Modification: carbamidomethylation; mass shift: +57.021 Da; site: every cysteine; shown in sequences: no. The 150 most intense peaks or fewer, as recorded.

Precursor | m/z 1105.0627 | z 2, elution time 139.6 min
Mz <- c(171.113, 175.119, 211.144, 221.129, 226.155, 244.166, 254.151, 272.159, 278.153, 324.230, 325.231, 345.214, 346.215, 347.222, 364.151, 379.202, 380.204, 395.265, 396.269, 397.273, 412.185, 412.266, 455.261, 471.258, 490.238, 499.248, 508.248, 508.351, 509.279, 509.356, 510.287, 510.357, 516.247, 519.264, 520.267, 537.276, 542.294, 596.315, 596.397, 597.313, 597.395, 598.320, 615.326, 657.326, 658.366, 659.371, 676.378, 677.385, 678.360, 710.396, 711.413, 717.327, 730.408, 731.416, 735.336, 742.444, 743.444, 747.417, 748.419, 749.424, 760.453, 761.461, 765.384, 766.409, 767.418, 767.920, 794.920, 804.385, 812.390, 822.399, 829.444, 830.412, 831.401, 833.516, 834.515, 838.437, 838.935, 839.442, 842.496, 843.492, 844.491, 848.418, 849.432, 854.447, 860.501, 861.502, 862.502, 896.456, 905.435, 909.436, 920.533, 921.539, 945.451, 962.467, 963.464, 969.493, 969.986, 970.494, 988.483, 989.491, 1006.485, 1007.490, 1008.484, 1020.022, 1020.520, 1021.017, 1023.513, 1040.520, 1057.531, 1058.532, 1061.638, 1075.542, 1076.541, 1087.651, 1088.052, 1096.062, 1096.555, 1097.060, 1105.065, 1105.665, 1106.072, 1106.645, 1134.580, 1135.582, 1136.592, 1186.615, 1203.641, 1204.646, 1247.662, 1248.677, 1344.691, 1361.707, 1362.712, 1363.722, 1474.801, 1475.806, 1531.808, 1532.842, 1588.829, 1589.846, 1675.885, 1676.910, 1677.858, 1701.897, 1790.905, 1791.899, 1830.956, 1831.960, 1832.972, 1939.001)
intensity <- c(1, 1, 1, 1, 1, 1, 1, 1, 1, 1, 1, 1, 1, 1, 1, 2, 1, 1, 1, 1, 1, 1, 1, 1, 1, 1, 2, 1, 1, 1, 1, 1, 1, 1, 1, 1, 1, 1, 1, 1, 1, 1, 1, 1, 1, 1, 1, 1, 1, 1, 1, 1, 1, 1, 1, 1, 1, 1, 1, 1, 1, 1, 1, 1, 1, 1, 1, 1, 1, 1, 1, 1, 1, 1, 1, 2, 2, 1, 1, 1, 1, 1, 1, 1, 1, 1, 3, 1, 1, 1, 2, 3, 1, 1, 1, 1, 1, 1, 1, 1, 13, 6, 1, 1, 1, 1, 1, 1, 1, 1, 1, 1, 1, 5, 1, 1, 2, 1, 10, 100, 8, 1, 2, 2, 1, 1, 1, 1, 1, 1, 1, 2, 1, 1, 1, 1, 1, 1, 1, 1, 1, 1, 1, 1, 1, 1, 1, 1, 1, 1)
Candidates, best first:
1. GLTFDSGGLNLKPSGSGIETMK - 99%
Modified residues: none
Mass error: +0.5 ppm
Backbone bonds with an ion: 18 of 21
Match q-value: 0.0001
Precursor neutral mass: 2208.111 Da
Residues the ladder does not order: G1-L2, G17-I18, M21-K22
Fragment annotation: [(1006.49, "y10"), (1105.07, "prec 2+"), (1007.49, "y10 13C"), (1134.58, "y11"), (379.20, "y3"), (838.94, "y17 2+ 13C"), (508.25, "y4"), (838.44, "y17 2+"), (1096.56, "prec-NH3 2+"), (1135.58, "y11 13C"), (1361.71, "y13"), (1075.54, "b11"), (272.16, "b3"), (278.15, "y2"), (1097.06, "prec-NH3 2+ 13C"), (1362.71, "y13 13C"), (1076.54, "b11 13C"), (822.40, "y8"), (988.48, "y10-H2O"), (1247.66, "y12"), (1588.83, "y16"), (678.36, "y6"), (364.15, "internal-TFD"), (1531.81, "y15"), (717.33, "b8-H2O"), (945.45, "b10-NH3"), (1020.52, "y20 2+ 13C"), (830.41, "b9-H2O"), (1058.53, "b11-NH3"), (1203.64, "b12"), (244.17, "a3"), (962.47, "b10"), (1096.06, "prec-H2O 2+"), (1675.89, "y17"), (1831.96, "b19 13C"), (848.42, "b9"), (1204.65, "b12 13C"), (1020.02, "y20 2+"), (254.15, "b3-H2O"), (839.44, "y17 2+ 13C2"), (969.49, "y19 2+"), (909.44, "y9"), (1830.96, "b19"), (735.34, "b8"), (1057.53, "b11-H2O"), (989.49, "y10-H2O 13C"), (171.11, "b2"), (380.20, "y3 13C"), (1363.72, "y13 13C2"), (765.38, "y7"), (1344.69, "y13-NH3"), (1701.90, "b18"), (794.92, "y16 2+"), (516.25, "b5-H2O"), (1021.02, "y20 2+ 13C2"), (1136.59, "y11 13C2"), (490.24, "y4-H2O"), (766.41, "y15 2+"), (615.33, "y12-H2O 2+"), (1186.62, "b12-NH3"), (499.25, "internal-PSGSGI"), (804.39, "y8-H2O"), (1474.80, "y14"), (829.44, "y17-H2O 2+"), (1832.97, "b19 13C2"), (1475.81, "y14 13C"), (226.16, "internal-KP"), (963.46, "b10 13C"), (1023.51, "b21-NH3 2+"), (1790.91, "y18")]

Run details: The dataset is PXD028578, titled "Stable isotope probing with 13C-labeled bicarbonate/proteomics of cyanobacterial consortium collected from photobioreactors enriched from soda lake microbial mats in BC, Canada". Sample conditions: organism: cyanobacterial consortium (Candidatus Phormidium alkaliphilum with heterotrophic bacteria); material: cell pellet; treatment: 13C-bicarbonate (2% 13C); setting: stirred photobioreactor, 16:8 h light:dark. enzyme=trypsin. The instrument was Q Exactive, and the fragmentation method was HCD.